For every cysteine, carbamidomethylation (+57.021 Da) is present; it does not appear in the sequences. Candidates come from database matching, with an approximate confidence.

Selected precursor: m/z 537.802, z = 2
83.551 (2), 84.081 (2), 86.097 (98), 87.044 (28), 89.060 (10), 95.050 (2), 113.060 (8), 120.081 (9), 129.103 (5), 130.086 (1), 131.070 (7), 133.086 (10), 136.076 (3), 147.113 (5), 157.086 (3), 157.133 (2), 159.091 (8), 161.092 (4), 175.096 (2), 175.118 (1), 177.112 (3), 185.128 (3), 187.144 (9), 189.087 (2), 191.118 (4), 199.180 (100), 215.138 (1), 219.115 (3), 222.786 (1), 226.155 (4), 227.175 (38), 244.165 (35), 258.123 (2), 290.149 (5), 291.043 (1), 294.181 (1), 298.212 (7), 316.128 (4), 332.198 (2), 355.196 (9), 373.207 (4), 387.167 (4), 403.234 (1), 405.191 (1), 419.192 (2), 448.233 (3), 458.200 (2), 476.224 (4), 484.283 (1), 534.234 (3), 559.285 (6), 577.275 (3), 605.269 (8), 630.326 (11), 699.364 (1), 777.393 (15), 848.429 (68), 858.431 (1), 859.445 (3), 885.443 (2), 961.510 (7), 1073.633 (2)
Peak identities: 147.113 [y1 +K], 244.165 [y2 +P], 373.207 [y3 +E], 559.285 [y4 +W], 630.326 [y5 +A], 777.393 [y6 +F], 848.429 [y7 +A], 961.510 [y8 +I], 227.175 [b2 +II], 298.212 [b3 +A], 129.103 [y1-H2O], 130.086 [y1-NH3], 226.155 [y2-H2O], 355.196 [y3-H2O], 199.180 [a2], 157.133 [internal IA-CO], 185.128 [internal IA], 258.123 [internal AW], 290.149 [internal AFA], 316.128 [internal WE], 332.198 [internal IAF], 387.167 [internal AWE], 403.234 [internal IAFA], 405.191 [internal FAW], 476.224 [internal AFAW], 534.234 [internal FAWE], 84.081 [K-NH3 immonium], 86.097 [L/I immonium], 120.081 [F immonium], 159.091 [W immonium]
Rank 1: IIAFAWEPK, 0.99
Molecular formula: C54H79N11O12
Matched intensity: 77%
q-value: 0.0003
Neutral mass: 1073.589 Da

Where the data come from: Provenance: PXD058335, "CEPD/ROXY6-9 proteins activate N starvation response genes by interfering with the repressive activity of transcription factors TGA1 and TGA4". Sample source (organism): Arabidopsis thaliana. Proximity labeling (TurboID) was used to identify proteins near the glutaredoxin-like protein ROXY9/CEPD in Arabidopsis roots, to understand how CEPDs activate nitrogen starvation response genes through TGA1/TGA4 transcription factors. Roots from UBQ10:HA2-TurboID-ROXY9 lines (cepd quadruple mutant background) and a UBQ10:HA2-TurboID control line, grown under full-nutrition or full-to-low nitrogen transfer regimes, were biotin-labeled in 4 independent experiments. Conditions of this sample: strain: Col-0; material: root; treatment: biotin 150 µM, 1 h; extract: streptavidin pull-down of biotinylated proteins. Peptides were produced with trypsin as the protease. Tandem mass spectra were obtained on Q Exactive HF. These are deconvoluted peaks, so an ion of higher charge, the precursor included, can appear at its 1+ m/z.